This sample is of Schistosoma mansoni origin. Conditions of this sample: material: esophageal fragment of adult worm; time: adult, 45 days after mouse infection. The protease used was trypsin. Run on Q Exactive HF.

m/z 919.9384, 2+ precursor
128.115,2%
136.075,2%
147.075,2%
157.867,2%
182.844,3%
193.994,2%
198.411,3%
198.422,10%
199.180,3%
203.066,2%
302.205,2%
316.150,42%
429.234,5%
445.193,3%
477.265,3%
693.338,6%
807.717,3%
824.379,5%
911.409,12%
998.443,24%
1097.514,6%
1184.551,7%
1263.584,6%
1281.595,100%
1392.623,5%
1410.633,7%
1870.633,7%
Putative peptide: SDIIEPSVSSMSETQTK (firm, 99%)
Mods: none | Calculated monoisotopic mass: 1837.8615 Da | Precursor error: +0.4 ppm | Bond coverage: 11 of 16 | Protein: UBX domain-containing protein 4 (A0A3Q0KDE0) | Location: 138-154 | Stretches of unproven order: S1-D2, S12-E13, T14-K17
What each peak is:
  203.066 b2
  316.150 b3
  429.234 b4
  477.265 y4
  693.338 y6
  824.379 y7
  911.409 y8
  998.443 y9
  1097.514 y10
  1184.551 y11
  1263.584 y12-18
  1281.595 y12
  1392.623 y13-18
  1410.633 y13